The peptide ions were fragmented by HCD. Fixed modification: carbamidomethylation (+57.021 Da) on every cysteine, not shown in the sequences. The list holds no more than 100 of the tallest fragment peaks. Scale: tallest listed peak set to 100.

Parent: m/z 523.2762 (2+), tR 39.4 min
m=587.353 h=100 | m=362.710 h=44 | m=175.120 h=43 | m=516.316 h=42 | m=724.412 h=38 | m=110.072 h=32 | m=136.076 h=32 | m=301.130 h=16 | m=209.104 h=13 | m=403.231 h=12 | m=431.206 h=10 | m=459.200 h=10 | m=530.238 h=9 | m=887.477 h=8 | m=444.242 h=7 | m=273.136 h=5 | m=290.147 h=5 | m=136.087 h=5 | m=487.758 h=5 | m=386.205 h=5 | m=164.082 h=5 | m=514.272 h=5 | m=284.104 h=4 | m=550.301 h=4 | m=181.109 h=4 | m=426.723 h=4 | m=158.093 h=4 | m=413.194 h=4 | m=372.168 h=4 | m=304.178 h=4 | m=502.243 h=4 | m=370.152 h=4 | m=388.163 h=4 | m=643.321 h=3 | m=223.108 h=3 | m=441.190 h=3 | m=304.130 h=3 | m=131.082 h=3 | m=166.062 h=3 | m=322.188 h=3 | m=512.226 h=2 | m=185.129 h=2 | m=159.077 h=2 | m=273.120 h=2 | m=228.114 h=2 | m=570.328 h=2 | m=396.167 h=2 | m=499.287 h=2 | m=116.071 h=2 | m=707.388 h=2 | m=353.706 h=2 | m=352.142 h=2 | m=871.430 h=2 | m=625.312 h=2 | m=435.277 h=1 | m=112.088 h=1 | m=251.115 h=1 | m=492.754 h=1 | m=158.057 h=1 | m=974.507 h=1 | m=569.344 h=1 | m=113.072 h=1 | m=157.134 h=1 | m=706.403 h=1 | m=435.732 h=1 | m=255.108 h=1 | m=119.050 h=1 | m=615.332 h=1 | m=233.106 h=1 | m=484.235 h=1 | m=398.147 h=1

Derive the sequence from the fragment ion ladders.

The neutral mass is 1044.538 Da for the 2+ precursor at m/z 523.2762.

The y ions, taken from the C-terminus, build up from water plus a proton (19.018):
y1 175.120: +156.102 = R
y2 290.147: +115.027 = D
y3 403.231: +113.084 = L/I
y4 516.316: +113.085 = L/I
y5 587.353: +71.037 = A
y6 724.412: +137.059 = H
y7 887.477: +163.065 = Y
y8 974.507: +87.030 = S
MH+ - last y ion: 71.04 = A

b ions in order from the N-terminus, measured from a proton (1.007):
b2 159.077: +158.070 = a gap, perhaps A + S, or G + T
b4 459.200: +300.123 = a gap, perhaps H + Y, or N + W
b5 530.238: +71.038 = A
b6 643.321: +113.083 = L/I
b8 871.430: +228.109 = a gap, perhaps D + L/I, or E + V, or M + P
MH+ - H2O - last b ion: 156.10 = R

The sequence assigned to this spectrum is ASYHALLDR, and its computed mass is 1044.535 Da. Note that the steps do not separate L from I.

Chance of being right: 0.99
Matched peaks:
- imm(H), 110.072
- imm(R-NH3), 112.088
- a2, 131.082
- imm(Y), 136.076
- int. AL-CO, 157.134
- y1-NH3, 158.093
- b2, 159.077
- y1, 175.120
- int. HA-CO, 181.109
- int. AL, 185.129
- int. HA, 209.104
- y2-NH3, 273.120
- int. YH-CO, 273.136
- y2, 290.147
- int. YH, 301.130
- b3-H2O, 304.130
- int. HAL, 322.188
- y6-H2O++, 353.706
- y6++, 362.710
- int. SYH-H2O, 370.152
- int. YHA, 372.168
- y3-NH3, 386.205
- int. SYH, 388.163
- y3, 403.231
- a4, 431.206
- y7-NH3++, 435.732
- b4-H2O, 441.190
- y7++, 444.242
- b4, 459.200
- y8++, 487.758
- y4-NH3, 499.287
- a5, 502.243
- b5-H2O, 512.226
- p-H2O++, 514.272
- y4, 516.316
- b5, 530.238
- y5-H2O, 569.344
- y5-NH3, 570.328
- y5, 587.353
- b6-H2O, 625.312
- b6, 643.321
- y6-H2O, 706.403
- y6-NH3, 707.388
- y6, 724.412
- b8, 871.430
- y7, 887.477
- y8, 974.507